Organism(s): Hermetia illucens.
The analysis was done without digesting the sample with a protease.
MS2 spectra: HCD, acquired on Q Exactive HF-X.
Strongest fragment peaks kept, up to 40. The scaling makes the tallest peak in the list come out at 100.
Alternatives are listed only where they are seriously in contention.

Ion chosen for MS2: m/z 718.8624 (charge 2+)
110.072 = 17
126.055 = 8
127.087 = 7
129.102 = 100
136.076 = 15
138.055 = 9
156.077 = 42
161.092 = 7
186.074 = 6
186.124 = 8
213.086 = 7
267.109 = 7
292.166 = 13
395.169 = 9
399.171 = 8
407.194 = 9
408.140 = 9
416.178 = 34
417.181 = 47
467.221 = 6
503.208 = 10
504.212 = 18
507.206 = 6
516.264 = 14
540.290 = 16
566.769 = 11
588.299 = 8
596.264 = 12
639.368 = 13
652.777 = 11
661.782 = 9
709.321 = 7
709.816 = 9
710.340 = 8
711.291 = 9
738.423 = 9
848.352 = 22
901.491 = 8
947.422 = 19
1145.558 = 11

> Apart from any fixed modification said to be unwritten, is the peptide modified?
No, there is none to report.

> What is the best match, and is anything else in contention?
YKDEYVVKQQH (confident, 99%)

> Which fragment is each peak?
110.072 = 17 [immonium H]
126.055 = 8 [unassigned]
127.087 = 7 [unassigned]
129.102 = 100 [unassigned]
136.076 = 15 [immonium Y]
138.055 = 9 [unassigned]
156.077 = 42 [y1]
161.092 = 7 [unassigned]
186.074 = 6 [unassigned]
186.124 = 8 [unassigned]
213.086 = 7 [unassigned]
267.109 = 7 [y2-17]
292.166 = 13 [b2]
395.169 = 9 [y3-17]
399.171 = 8 [unassigned]
407.194 = 9 [b3]
408.140 = 9 [int DEY]
416.178 = 34 [unassigned]
417.181 = 47 [unassigned]
467.221 = 6 [unassigned]
503.208 = 10 [unassigned]
504.212 = 18 [unassigned]
507.206 = 6 [int DEYV]
516.264 = 14 [unassigned]
540.290 = 16 [y4]
566.769 = 11 [unassigned]
588.299 = 8 [unassigned]
596.264 = 12 [unassigned]
639.368 = 13 [unassigned]
652.777 = 11 [unassigned]
661.782 = 9 [unassigned]
709.321 = 7 [unassigned]
709.816 = 9 [unassigned]
710.340 = 8 [unassigned]
711.291 = 9 [unassigned]
738.423 = 9 [y6]
848.352 = 22 [unassigned]
901.491 = 8 [y7]
947.422 = 19 [unassigned]
1145.558 = 11 [y9]

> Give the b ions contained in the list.
b2 and b3.